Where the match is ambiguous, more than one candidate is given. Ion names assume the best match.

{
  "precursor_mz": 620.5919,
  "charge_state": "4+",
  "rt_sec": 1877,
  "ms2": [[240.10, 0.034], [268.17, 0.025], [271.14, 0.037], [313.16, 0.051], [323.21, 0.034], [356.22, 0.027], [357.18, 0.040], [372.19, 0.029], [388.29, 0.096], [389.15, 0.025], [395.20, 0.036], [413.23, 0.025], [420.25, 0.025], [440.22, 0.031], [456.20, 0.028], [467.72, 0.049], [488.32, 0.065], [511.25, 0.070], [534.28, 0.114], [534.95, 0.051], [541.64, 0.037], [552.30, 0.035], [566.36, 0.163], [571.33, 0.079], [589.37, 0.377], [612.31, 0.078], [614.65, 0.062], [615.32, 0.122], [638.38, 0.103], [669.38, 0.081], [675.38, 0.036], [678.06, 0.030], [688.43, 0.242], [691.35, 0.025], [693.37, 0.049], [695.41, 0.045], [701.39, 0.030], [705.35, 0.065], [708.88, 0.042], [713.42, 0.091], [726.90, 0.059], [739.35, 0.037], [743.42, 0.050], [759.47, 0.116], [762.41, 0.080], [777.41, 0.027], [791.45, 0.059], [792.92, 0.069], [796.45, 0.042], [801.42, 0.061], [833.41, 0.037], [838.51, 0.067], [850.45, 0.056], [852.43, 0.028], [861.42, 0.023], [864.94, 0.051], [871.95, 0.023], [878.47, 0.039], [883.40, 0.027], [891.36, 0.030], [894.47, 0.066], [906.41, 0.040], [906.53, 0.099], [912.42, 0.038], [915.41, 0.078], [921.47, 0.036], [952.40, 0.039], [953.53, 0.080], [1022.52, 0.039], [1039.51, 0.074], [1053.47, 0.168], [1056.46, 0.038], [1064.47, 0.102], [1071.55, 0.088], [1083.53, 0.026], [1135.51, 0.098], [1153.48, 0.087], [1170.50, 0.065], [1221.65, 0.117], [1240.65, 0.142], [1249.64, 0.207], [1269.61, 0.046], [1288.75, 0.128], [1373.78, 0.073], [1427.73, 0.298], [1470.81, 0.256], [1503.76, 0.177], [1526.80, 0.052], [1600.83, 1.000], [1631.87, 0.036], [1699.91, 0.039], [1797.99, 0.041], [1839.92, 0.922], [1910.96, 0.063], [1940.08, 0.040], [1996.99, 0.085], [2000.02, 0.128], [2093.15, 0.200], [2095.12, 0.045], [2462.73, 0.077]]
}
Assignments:
y3 +LKK	388.29
y5 +SY	638.38
y7 +SL	838.51
y8 +D	953.53
b8	850.45
b13	1427.73
b14 +V	1526.80
b16 2+ +DS	864.94
b17 2+ +L	921.47
b17 3+	614.65
b18-H2O	1910.96
Peptide call: GRGELVTHFLTTDVDSLSYLKK (0.90)
Mods: none | Calculated mass: 2478.3118 Da | Precursor mass error: +10.7 ppm | Intensity explained: 11% | Bonds covered: 7 of 21 | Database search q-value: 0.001 | Organism: Homo sapiens | Order taken from the database: G1-H8, F9-D13, S18-Y19, L20-K22

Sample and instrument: Taxon: Homo sapiens. Enzymatic digestion was performed using trypsin. The instrument was maXis.